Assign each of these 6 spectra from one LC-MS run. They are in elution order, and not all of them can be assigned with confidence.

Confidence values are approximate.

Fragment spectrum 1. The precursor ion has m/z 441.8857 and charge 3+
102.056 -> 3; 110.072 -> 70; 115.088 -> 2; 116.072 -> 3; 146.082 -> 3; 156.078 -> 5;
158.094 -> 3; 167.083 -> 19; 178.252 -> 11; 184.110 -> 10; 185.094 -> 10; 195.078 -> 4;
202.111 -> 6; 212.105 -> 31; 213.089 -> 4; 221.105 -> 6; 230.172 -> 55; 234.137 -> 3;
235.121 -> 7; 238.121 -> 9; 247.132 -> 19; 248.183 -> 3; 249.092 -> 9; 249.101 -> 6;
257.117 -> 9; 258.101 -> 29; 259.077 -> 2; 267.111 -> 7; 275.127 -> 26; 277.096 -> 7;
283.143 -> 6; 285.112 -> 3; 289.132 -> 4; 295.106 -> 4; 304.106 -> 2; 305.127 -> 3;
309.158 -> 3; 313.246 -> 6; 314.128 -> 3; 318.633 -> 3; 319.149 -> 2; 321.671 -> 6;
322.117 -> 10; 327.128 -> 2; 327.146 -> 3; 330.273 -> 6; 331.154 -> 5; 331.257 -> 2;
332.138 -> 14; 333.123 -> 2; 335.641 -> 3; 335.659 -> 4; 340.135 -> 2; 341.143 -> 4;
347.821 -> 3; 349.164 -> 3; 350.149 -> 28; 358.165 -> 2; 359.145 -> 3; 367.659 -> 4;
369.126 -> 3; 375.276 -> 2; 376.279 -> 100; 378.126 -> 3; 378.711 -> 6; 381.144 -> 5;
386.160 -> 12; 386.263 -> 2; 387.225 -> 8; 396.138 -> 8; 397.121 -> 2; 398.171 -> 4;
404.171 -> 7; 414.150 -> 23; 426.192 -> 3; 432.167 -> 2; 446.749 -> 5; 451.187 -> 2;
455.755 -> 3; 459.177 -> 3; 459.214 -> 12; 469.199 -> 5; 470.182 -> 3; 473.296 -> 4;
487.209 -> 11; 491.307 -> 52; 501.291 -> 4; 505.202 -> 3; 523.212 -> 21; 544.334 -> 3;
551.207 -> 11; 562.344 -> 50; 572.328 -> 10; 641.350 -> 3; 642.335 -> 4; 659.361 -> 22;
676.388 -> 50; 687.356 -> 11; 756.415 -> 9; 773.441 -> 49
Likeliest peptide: M[+15.9949]EHHPNADK[+229.1629] (0.95)
Peak labels: 376.279 y1 | 491.307 y2 | 562.344 y3 | 676.388 y4 | 773.441 y5 | 387.225 y5(2+) | 455.755 y6(2+) | 414.150 b3 | 551.207 b4 | 473.296 y2-H2O | 544.334 y3-H2O | 659.361 y4-NH3 | 756.415 y5-NH3 | 378.711 y5-NH3(2+) | 446.749 y6-H2O(2+) | 213.089 b2-CH4SO | 259.077 b2-H2O | 350.149 b3-CH4SO | 396.138 b3-H2O | 487.209 b4-CH4SO | 249.092 a2 | 523.212 a4 | 184.110 int(PN-CO) | 212.105 int(PN) | 235.121 int(HP) | 247.132 int(HH-CO) | 249.101 int(EH-H2O) | 267.111 int(EH) | 275.127 int(HH) | 283.143 int(PNA) | 349.164 int(HPN) | 386.160 int(EHH-H2O) | 398.171 int(PNAD) | 404.171 int(EHH) | 102.056 Imm-E | 110.072 Imm-H | 230.172 tag ion

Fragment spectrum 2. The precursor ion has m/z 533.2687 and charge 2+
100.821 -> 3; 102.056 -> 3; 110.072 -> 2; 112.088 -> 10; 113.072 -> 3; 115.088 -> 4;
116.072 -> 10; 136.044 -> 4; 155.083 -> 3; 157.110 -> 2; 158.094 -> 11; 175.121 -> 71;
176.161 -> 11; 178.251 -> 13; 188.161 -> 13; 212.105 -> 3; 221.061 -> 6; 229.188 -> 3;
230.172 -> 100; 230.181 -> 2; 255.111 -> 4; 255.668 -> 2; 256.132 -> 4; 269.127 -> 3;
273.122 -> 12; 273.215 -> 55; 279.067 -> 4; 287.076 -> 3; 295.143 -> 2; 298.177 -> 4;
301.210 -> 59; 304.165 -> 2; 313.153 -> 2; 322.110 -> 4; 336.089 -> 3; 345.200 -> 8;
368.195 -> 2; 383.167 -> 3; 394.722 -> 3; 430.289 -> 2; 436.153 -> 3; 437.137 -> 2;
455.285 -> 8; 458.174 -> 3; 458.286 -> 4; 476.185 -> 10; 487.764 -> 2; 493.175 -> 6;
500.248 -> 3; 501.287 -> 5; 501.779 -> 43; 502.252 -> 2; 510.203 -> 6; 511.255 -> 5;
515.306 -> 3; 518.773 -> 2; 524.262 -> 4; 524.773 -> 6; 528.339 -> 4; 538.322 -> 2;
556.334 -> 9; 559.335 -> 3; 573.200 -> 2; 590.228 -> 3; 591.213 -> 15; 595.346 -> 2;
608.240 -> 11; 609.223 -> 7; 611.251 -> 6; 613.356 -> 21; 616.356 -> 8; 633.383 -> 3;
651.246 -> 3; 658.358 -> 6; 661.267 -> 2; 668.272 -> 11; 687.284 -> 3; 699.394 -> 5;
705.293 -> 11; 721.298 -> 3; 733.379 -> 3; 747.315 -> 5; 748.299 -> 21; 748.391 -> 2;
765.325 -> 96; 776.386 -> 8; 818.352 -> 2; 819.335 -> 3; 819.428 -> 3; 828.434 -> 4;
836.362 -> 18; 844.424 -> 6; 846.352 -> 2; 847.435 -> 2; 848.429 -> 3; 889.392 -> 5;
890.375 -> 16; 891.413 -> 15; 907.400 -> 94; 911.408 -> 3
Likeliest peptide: [+229.1629]-APGTGM[+31.9898]DR (0.90)
Peak labels: 175.121 y1 | 510.203 y4 | 611.251 y5 | 668.272 y6 | 765.325 y7 | 383.167 y7(2+) | 301.210 b1 | 455.285 b3 | 556.334 b4 | 613.356 b5 | 776.386 b6 | 891.413 b7 | 157.110 y1-H2O | 158.094 y1-NH3 | 273.122 y2-NH3 | 436.153 y3-NH3 | 493.175 y4-NH3 | 651.246 y6-NH3 | 747.315 y7-H2O | 748.299 y7-NH3 | 538.322 b4-H2O | 595.346 b5-H2O | 273.215 a1 | 528.339 a4 | 748.391 a6 | 524.262 precursor-H2O(2+) | 155.083 int(PG) | 221.061 int(GM[+31.9898]) | 256.132 int(PGT) | 279.067 int(M[+31.9898]D) | 313.153 int(PGTG) | 322.110 int(TGM[+31.9898]) | 336.089 int(GM[+31.9898]D) | 437.137 int(TGM[+31.9898]D) | 476.185 int(PGTGM[+31.9898]) | 591.213 int(PGTGM[+31.9898]D) | 112.088 Imm-R-NH3 | 230.172 tag ion

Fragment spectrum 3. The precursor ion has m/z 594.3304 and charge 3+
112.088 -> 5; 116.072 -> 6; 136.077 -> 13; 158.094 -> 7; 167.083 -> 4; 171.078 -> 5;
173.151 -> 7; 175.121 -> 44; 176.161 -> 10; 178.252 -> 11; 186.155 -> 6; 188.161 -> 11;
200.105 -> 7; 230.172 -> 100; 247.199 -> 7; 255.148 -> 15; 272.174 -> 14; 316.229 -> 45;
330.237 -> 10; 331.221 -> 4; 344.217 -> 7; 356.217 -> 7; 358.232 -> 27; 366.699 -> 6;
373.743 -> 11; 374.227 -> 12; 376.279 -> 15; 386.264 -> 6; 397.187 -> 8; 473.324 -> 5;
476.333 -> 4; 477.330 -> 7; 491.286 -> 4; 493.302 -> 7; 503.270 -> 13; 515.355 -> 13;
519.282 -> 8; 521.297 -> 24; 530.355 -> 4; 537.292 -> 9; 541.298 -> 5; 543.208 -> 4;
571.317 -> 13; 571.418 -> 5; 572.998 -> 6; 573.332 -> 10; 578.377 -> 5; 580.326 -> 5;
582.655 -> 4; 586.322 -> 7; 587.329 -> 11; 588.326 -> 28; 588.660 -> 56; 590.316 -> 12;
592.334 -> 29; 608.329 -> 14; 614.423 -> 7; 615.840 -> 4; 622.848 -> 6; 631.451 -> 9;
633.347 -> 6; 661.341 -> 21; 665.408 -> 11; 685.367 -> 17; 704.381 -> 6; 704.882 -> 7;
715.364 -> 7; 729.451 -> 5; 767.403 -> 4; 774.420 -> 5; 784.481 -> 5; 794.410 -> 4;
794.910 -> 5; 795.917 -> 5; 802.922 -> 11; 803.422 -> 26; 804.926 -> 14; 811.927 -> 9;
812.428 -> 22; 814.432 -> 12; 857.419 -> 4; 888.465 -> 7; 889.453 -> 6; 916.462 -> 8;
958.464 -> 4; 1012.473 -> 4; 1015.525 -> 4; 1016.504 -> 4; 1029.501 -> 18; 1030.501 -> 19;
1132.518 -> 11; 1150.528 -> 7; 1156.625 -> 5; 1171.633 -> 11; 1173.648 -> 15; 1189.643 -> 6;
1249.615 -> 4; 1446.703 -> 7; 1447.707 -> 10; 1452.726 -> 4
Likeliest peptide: not identified

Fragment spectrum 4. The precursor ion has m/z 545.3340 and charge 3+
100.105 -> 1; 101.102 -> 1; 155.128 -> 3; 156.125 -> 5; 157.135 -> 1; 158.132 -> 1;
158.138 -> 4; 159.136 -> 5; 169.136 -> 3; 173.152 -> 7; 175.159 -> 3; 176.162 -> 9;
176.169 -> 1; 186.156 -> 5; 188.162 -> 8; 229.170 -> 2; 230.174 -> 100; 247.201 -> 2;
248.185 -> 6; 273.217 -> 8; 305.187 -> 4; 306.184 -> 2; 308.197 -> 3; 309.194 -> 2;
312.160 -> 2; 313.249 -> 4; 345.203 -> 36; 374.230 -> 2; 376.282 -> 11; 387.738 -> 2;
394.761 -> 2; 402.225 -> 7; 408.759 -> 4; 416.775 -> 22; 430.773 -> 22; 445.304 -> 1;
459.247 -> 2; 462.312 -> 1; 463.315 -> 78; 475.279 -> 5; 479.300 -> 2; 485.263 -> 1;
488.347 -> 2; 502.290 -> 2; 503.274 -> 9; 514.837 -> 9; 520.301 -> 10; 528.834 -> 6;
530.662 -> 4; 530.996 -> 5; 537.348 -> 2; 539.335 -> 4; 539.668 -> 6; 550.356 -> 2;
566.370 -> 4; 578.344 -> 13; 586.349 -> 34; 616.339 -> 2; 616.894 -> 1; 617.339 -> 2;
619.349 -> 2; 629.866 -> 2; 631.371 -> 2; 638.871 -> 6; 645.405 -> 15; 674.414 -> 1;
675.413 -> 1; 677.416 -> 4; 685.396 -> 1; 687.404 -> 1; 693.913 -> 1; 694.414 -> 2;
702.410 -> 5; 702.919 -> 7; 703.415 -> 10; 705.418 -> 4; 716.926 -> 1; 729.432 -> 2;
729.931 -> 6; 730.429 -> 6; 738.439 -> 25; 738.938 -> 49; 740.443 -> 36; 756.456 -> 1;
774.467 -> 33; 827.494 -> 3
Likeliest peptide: [+229.1629]-DGTK[+229.1629]PVDSK[+229.1629] (0.99)
Peak labels: 376.282 y1 | 463.315 y2 | 578.344 y3 | 677.416 y4 | 774.467 y5 | 387.738 y5(2+) | 566.370 y6(2+) | 616.894 y7(2+) | 645.405 y8(2+) | 345.203 b1 | 402.225 b2 | 503.274 b3 | 430.773 b4(2+) | 479.300 b5(2+) | 528.834 b6(2+) | 586.349 b7(2+) | 629.866 b8(2+) | 445.304 y2-H2O | 756.456 y5-H2O | 485.263 b3-H2O | 374.230 a2 | 475.279 a3 | 539.335 precursor-H2O(3+) | 312.160 int(PVD) | 230.174 tag ion | 539.668 precursor-H2O(3+) M+1

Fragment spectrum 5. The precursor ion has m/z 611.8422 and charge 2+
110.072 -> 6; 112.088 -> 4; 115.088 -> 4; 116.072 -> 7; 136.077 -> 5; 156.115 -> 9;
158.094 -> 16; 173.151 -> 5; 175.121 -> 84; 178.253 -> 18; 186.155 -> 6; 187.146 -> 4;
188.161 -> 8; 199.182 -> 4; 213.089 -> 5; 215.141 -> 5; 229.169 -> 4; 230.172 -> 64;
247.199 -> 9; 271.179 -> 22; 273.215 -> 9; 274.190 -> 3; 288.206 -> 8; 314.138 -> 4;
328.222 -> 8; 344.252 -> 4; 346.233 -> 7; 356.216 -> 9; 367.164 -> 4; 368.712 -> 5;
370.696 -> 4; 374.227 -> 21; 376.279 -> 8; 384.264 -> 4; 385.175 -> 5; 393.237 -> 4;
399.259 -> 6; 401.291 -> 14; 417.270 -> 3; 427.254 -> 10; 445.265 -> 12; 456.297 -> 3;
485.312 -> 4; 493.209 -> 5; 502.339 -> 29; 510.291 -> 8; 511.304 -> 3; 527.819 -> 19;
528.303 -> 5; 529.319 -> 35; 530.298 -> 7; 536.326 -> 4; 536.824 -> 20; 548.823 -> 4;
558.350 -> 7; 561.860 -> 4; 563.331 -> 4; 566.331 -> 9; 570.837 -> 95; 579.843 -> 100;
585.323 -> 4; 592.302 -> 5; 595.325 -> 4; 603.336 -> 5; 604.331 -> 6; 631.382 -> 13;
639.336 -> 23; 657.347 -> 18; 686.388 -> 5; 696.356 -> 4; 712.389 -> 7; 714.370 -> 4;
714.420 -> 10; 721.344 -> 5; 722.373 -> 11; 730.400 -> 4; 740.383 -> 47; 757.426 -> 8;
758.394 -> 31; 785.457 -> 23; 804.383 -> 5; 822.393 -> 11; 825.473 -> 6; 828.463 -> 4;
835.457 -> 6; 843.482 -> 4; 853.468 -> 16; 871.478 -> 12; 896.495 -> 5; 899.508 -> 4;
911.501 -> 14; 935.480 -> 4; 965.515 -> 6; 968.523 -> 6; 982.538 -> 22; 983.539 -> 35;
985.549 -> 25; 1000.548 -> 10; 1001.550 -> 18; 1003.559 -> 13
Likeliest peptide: [+229.1629]-QAM[+31.9898]ETIIR (0.85); something unlisted (0.15)
Peak labels: 175.121 y1 | 288.206 y2 | 401.291 y3 | 502.339 y4 | 631.382 y5 | 592.302 b3 | 721.344 b4 | 822.393 b5 | 935.480 b6 | 158.094 y1-NH3 | 271.179 y2-NH3 | 384.264 y3-NH3 | 485.312 y4-NH3 | 804.383 b5-H2O | 112.088 Imm-R-NH3 | 230.172 tag ion

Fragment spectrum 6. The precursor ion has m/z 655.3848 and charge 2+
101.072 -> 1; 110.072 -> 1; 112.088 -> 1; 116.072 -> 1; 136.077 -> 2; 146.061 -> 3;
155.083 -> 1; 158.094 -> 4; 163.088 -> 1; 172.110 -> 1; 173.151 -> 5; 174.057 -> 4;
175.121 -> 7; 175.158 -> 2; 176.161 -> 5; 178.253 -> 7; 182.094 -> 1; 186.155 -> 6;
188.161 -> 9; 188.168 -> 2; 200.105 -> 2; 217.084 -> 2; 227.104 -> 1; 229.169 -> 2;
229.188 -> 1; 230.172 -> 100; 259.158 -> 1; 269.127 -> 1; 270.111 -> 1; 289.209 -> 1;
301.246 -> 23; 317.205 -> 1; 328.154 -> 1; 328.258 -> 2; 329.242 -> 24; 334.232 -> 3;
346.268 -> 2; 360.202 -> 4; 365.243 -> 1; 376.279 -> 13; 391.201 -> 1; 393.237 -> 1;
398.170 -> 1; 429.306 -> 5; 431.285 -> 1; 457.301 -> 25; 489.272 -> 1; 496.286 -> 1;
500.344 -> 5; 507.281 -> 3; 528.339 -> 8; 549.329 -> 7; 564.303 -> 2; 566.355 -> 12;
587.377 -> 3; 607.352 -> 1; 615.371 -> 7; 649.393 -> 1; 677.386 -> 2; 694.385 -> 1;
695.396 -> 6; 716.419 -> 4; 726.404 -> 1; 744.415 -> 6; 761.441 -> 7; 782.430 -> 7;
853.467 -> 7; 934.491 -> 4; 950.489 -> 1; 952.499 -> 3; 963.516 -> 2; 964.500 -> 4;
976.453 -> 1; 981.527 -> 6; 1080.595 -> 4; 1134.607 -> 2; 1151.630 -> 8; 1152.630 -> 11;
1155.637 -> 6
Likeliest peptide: [+229.1629]-VQASEW[+3.9949]K[+229.1629] (0.90)
Peak labels: 376.279 y1 | 566.355 y2 | 695.396 y3 | 782.430 y4 | 853.467 y5 | 981.527 y6 | 329.242 b1 | 457.301 b2 | 528.339 b3 | 615.371 b4 | 744.415 b5 | 934.491 b6 | 549.329 y2-NH3 | 677.386 y3-H2O | 963.516 y6-H2O | 964.500 y6-NH3 | 726.404 b5-H2O | 301.246 a1 | 429.306 a2 | 500.344 a3 | 587.377 a4 | 716.419 a5 | 172.110 int(QA-CO) | 200.105 int(QA) | 217.084 int(SE) | 101.072 Imm-Q | 230.172 tag ion

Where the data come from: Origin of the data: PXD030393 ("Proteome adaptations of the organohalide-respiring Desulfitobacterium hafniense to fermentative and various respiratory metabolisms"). The sample was obtained from Desulfitobacterium hafniense DCB-2. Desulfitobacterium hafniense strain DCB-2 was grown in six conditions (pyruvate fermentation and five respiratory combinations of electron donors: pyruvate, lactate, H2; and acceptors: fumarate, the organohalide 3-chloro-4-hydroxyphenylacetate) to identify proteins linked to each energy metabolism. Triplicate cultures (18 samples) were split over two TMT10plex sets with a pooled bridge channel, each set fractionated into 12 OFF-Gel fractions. Sample details: strain: DCB-2; material: cells; extract: OFF-Gel peptide fraction; fraction: 07. Protease: trypsin. For these measurements the instrument was Orbitrap Fusion Lumos and fragmentation was done by HCD.